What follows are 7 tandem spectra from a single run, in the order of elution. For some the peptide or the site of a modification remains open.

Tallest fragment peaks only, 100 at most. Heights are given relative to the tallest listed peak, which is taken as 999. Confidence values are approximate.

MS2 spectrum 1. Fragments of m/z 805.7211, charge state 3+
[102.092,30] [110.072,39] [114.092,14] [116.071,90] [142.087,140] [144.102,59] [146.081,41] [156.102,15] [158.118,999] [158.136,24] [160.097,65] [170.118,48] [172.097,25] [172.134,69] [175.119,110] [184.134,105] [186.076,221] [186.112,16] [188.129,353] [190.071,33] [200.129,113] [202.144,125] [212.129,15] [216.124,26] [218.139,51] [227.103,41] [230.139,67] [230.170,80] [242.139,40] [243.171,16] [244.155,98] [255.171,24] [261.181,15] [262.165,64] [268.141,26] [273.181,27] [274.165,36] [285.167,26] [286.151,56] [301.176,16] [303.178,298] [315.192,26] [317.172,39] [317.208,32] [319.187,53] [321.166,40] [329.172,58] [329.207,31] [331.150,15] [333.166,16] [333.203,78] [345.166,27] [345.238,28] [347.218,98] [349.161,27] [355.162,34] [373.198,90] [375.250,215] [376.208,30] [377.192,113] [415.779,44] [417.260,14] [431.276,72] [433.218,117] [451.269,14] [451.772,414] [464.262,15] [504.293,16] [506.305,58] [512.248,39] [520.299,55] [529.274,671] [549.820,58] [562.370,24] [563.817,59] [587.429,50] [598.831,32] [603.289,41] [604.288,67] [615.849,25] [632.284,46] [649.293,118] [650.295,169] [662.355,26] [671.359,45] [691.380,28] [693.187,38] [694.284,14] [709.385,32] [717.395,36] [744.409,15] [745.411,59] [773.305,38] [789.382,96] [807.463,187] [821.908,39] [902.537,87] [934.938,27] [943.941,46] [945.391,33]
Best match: unknown

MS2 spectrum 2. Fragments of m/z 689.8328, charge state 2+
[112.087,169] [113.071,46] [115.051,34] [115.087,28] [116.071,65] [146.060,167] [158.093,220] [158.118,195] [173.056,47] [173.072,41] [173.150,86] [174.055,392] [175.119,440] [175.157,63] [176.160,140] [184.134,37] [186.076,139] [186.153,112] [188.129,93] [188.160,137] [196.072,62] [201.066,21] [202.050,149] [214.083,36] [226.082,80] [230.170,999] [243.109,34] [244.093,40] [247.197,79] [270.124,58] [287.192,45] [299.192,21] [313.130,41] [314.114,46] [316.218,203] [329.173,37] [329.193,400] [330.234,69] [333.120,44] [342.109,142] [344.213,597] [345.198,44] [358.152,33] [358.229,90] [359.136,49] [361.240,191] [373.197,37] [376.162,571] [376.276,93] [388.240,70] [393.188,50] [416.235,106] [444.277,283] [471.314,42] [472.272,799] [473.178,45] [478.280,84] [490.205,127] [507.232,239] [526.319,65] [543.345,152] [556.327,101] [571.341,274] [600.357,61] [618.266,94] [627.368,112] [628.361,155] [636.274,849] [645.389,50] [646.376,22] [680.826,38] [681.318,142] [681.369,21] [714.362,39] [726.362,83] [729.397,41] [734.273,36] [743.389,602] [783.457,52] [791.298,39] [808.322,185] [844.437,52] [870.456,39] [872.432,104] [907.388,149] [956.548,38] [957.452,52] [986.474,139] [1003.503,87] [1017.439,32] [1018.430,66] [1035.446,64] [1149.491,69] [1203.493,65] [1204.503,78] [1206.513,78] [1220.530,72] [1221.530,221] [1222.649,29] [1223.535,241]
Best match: [TMT6plex]-NQVGDENW[Dioxidation]R
How sure: highly likely
Close rivals: n/a
Fragment matches: R-NH3 immonium = 112.087, y1-NH3 = 158.093, internal GD = 173.056, y1 = 175.119, internal EN-H2O = 226.082, intact tag = 230.170, internal EN = 244.093, a1 = 316.218, internal NW[Dioxidation] = 333.120, b1 = 344.213, y2-NH3 = 376.162, y2 = 393.188, a2 = 444.277, b2 = 472.272, y3-NH3 = 490.205, y3 = 507.232, a3 = 543.345, b3 = 571.341, y4-H2O = 618.266, b4 = 628.361, y4 = 636.274, prec-H2O^2 = 680.826, prec-NH3^2 = 681.318, b5-NH3 = 726.362, y5-NH3 = 734.273, b5 = 743.389, y6-NH3 = 791.298, y6 = 808.322, a6 = 844.437, b6 = 872.432, y7 = 907.388, b7 = 986.474, y8-H2O = 1017.439, y8-NH3 = 1018.430, y8 = 1035.446

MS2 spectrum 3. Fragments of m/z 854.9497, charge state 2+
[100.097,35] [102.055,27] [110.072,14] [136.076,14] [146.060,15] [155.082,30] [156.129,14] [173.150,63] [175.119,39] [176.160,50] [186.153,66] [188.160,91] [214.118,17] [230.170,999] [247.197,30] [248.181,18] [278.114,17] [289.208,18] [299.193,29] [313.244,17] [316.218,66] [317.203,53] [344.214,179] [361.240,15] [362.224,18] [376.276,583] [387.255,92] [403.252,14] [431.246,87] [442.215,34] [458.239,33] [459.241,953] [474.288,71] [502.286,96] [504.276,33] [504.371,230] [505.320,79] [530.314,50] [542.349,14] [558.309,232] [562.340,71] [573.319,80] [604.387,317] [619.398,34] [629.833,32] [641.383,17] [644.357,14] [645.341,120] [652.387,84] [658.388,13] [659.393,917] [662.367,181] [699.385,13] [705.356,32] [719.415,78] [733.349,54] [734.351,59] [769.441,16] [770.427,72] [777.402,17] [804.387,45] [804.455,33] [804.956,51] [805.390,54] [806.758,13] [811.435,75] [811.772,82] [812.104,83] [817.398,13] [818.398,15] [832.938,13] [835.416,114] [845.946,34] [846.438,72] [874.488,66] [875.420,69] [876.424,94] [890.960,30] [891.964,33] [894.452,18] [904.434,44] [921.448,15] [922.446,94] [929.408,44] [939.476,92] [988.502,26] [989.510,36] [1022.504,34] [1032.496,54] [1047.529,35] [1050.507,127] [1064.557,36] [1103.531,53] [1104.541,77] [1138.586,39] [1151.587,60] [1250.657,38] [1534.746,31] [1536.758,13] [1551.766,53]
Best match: [TMT6plex]-NDVSW[Trp->Kynurenin]SQPGEK[TMT6plex]
How sure: highly likely
Close rivals: n/a
Fragment matches: E immonium = 102.055, internal PG = 155.082, intact tag = 230.170, internal SW[Trp->Kynurenin] = 278.114, a1 = 316.218, b1 = 344.214, y1 = 376.276, a2 = 431.246, b2-NH3 = 442.215, b2 = 459.241, y2 = 505.320, a3 = 530.314, b3 = 558.309, y3 = 562.340, y4-H2O = 641.383, b4 = 645.341, y4 = 659.393, y5-H2O = 769.441, y5-NH3 = 770.427, b5-H2O = 817.398, b5 = 835.416, prec-H2O^2 = 845.946, prec-NH3^2 = 846.438, y6 = 874.488, a6 = 894.452, b6-H2O = 904.434, b6 = 922.446, a7 = 1022.504, b7-H2O = 1032.496, y7-NH3 = 1047.529, b7 = 1050.507, y7 = 1064.557, y8 = 1151.587, y9 = 1250.657

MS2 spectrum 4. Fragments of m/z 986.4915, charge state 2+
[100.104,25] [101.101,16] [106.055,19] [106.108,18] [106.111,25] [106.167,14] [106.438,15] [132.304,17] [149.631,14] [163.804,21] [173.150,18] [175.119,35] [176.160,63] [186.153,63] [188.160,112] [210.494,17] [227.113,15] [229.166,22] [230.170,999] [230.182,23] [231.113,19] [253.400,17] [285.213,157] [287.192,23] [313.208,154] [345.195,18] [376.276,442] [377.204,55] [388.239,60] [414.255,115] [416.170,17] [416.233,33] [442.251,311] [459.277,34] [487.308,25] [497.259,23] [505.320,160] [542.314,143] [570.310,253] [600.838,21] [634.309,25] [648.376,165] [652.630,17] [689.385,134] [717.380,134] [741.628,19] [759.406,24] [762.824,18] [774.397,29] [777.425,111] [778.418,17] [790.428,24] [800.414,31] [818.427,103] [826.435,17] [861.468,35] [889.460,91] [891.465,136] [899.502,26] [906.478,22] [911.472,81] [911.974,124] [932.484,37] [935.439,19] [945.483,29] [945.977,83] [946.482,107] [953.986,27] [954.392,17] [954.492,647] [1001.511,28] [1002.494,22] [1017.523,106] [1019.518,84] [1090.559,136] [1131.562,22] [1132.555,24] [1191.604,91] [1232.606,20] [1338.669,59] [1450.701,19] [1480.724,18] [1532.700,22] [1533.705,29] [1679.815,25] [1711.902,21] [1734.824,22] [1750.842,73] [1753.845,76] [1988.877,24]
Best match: [TMT6plex]-M[Oxidation]EQFTAQNEE[Methyl]EK[TMT6plex]
How sure: highly likely
Close rivals: n/a
Fragment matches: intact tag = 230.170, y1 = 376.276, b1 = 377.204, b2-CH4SO = 442.251, y2-H2O = 487.308, y2 = 505.320, b3-CH4SO = 570.310, b3 = 634.309, y3 = 648.376, b4-CH4SO = 717.380, y4-H2O = 759.406, y4 = 777.425, b5-CH4SO = 818.427, b6-CH4SO = 889.460, y5 = 891.465, b6-H2O = 935.439, prec-CH4SO^2 = 954.492, y6-H2O = 1001.511, y6-NH3 = 1002.494, b7-CH4SO = 1017.523, y6 = 1019.518, y7 = 1090.559, b8-CH4SO = 1131.562, y8 = 1191.604, y9 = 1338.669, b11-CH4SO = 1532.700, b11-CH4SO M+1 = 1533.705

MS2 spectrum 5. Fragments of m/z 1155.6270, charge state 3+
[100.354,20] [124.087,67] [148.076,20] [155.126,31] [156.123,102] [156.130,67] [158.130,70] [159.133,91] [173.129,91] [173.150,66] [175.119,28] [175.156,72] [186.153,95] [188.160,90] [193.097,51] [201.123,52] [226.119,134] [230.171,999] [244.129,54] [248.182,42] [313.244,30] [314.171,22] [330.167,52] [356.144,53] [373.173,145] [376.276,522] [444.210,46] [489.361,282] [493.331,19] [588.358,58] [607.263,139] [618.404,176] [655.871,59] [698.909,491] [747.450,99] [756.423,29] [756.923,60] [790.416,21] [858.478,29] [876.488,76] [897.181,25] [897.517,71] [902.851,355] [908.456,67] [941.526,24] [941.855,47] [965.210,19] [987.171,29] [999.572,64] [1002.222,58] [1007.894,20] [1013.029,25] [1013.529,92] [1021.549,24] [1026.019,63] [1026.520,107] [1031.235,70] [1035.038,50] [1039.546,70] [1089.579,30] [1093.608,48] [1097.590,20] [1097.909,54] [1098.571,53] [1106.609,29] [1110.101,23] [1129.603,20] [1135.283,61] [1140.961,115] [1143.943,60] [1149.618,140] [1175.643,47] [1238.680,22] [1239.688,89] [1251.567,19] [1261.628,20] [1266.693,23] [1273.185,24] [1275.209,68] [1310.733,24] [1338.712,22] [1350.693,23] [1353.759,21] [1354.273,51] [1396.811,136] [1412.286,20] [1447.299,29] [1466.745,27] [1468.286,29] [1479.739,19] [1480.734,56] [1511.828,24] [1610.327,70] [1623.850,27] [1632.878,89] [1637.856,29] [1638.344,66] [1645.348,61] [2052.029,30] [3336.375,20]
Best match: [TMT6plex]-SLIASE[Methyl]E[Methyl]EYSTK[TMT6plex]EDK[TMT6plex]YEEEIK[TMT6plex]
How sure: less likely
Close rivals: [TMT6plex]-SLIASE[Methyl]EE[Methyl]YSTK[TMT6plex]EDK[TMT6plex]YEEEIK[TMT6plex] (less likely); [TMT6plex]-SLIASEE[Methyl]E[Methyl]YSTK[TMT6plex]EDK[TMT6plex]YEEEIK[TMT6plex] (less likely)
Same sequence; the site is what is uncertain.
Fragment matches (top candidate): intact tag = 230.171, y1 = 376.276, y2 = 489.361, internal TK[TMT6plex]E = 588.358, y3 = 618.404, y7^2 = 698.909, y4 = 747.450, y8^2 = 756.423, y5-H2O = 858.478, y5 = 876.488, y10^2 = 999.572, y6-H2O = 1021.549, b14-NH3^2 = 1026.520, b14^2 = 1035.038, y6 = 1039.546, y12^2 = 1093.608, prec-H2O^3 = 1149.618, y7 = 1396.811, y8 = 1511.828, y9-NH3 = 1623.850, b14-NH3 = 2052.029

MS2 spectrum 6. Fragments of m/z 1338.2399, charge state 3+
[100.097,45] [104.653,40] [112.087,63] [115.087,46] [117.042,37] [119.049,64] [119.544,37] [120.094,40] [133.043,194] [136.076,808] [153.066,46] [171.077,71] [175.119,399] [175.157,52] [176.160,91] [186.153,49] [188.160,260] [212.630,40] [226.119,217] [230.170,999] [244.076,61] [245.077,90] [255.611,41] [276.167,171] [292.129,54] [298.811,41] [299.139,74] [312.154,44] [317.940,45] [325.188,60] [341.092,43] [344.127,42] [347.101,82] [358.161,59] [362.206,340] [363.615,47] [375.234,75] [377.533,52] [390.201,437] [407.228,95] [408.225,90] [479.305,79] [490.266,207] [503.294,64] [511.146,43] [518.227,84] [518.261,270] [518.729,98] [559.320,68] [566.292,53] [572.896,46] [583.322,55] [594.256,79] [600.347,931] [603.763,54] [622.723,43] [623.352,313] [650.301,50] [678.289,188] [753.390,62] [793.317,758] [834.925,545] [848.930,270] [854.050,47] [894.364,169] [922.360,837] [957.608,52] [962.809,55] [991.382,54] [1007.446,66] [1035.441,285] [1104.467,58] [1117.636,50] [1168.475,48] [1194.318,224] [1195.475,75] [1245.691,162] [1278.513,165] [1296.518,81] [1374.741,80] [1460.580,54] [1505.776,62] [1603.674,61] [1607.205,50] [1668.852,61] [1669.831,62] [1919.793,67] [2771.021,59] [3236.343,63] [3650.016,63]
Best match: [TMT6plex]-C[Carbamidomethyl]QC[Carbamidomethyl]DELC[Carbamidomethyl]TYYQSC[Carbamidomethyl]C[Carbamidomethyl]ADYMEQC[Carbamidomethyl]K[TMT6plex]PQVTR selected as M+1
How sure: almost certain
Close rivals: n/a
Fragment matches: R-NH3 immonium = 112.087, C(cam) immonium = 133.043, Y immonium = 136.076, y1 = 175.119, internal PQ = 226.119, intact tag = 230.170, internal DE = 245.077, y2 = 276.167, internal YQ = 292.129, internal PQV = 325.188, internal C[Carbamidomethyl]AD = 347.101, internal DEL = 358.161, a1 = 362.206, y3 = 375.234, b1 = 390.201, y6^2 = 479.305, a2 = 490.266, y4 = 503.294, b2 = 518.261, y7^2 = 559.320, y5-NH3 = 583.322, y5 = 600.347, y8^2 = 623.352, a3 = 650.301, b3 = 678.289, y10^2 = 753.390, b4 = 793.317, y11^2 = 834.925, a5 = 894.364, b5 = 922.360, y6 = 957.608, a6 = 1007.446, b6 = 1035.441, y7 = 1117.636, b7 = 1195.475, y8 = 1245.691, b8-H2O = 1278.513, b8 = 1296.518, y9 = 1374.741, y10 = 1505.776, y11 = 1668.852

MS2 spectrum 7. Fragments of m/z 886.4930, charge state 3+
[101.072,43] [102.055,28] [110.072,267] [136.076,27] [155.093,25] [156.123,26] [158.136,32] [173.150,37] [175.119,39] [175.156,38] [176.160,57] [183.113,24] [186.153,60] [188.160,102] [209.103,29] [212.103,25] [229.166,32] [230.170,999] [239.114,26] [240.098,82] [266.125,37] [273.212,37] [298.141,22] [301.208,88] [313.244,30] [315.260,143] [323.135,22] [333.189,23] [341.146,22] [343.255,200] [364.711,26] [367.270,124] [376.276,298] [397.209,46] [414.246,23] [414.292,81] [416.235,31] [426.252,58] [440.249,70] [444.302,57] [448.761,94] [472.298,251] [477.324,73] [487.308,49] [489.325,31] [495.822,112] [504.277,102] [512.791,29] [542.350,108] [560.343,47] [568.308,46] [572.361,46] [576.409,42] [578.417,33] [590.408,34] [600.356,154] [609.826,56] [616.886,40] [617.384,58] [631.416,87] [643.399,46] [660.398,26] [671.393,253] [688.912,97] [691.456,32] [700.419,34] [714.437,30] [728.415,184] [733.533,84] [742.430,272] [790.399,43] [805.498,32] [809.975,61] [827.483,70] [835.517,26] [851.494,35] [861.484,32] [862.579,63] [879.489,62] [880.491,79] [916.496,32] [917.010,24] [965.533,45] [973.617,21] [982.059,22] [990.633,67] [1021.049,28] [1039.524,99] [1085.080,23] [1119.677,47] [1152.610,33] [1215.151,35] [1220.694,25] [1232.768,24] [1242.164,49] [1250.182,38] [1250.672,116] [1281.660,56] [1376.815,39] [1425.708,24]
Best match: [TMT6plex]-LEQQVD[Dehydrated]DLEGSLEQEK[TMT6plex]K[TMT6plex]
How sure: about even
Close rivals: [TMT6plex]-LEQQVDD[Dehydrated]LEGSLEQEK[TMT6plex]K[TMT6plex] (about even)
Same sequence; the site is what is uncertain.
Fragment matches (top candidate): Q immonium = 101.072, E immonium = 102.055, intact tag = 230.170, a1 = 315.260, b1 = 343.255, y2^2 = 367.270, y1 = 376.276, a2 = 444.302, b2 = 472.298, y4-NH3^2 = 487.308, y4^2 = 495.822, y5^2 = 560.343, a3 = 572.361, b3 = 600.356, y6^2 = 616.886, y6^2 M+1 = 617.384, y7^2 = 660.398, y8^2 = 688.912, a4 = 700.419, b4 = 728.415, y2 = 733.533, y10^2 = 809.975, b5 = 827.483, y3 = 862.579, prec-H2O^3 = 880.491, y13^2 = 965.533, y4-NH3 = 973.617, y4 = 990.633, y14-NH3^2 = 1021.049, b7 = 1039.524, y15-NH3^2 = 1085.080, y5 = 1119.677, b8 = 1152.610, y6 = 1232.768, b9 = 1281.660, y8 = 1376.815, b11 = 1425.708

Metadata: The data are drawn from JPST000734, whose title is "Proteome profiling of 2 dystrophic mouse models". Biological source: Mus musculus. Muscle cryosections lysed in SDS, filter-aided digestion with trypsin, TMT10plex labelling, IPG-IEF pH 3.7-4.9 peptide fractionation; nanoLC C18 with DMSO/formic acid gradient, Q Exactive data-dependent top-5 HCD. The sample: strain: C57BL/6 background; material: tibialis anterior muscle; health: mixed: healthy and Duchenne muscular dystrophy models; time: 16 weeks of age; multiplexed genotypes: wild type, mdx, mdx52 (3 mice each); fraction: IEF fraction 36. The digest was prepared with trypsin. MS2 spectra: HCD, acquired on Q Exactive.